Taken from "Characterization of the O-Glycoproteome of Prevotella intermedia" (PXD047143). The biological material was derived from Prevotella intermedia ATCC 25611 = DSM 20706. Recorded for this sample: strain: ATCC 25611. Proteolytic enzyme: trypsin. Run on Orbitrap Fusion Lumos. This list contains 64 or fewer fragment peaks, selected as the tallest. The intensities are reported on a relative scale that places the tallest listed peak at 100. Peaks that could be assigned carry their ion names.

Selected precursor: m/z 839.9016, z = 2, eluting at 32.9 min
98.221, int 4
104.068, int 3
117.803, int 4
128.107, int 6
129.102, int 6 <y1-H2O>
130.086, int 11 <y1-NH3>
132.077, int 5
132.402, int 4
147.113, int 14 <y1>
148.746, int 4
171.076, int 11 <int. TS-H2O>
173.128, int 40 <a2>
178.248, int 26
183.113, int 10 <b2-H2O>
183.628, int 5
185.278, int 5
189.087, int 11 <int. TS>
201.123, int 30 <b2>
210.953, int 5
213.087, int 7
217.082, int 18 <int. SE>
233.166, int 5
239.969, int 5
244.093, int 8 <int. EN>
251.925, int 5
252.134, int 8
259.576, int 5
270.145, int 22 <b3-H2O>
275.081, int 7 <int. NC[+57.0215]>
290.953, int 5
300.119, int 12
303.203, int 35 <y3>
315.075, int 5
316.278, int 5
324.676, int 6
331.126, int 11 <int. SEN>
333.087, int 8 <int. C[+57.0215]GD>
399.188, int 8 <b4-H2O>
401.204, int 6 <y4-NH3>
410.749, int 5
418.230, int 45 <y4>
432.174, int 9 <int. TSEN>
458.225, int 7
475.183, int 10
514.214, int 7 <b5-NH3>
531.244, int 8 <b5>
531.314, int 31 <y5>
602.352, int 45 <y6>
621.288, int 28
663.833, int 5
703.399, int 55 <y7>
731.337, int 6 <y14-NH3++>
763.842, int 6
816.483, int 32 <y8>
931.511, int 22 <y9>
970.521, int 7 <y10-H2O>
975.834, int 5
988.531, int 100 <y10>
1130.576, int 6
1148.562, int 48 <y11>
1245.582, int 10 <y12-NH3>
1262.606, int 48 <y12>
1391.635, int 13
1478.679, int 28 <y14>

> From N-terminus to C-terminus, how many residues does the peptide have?
Number of residues: 16.

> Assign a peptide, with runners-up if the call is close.
1. VTSENC[+57.0215]GDLTAIDGVK: secure, 99%

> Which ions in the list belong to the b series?
b2 and b5.

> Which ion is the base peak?
For m/z 988.531, the assignment is y10: the last 10 residues (GDLTAIDGVK), charge 1+.

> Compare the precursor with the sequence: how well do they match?
Theory gives m/z 839.9013; the error is then +0.4 ppm.

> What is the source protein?
50S ribosomal protein L7/L12 (CTI16_06090, A0AAJ3RK06), residues 33 to 48 (not unique: other genes encoding it, 7).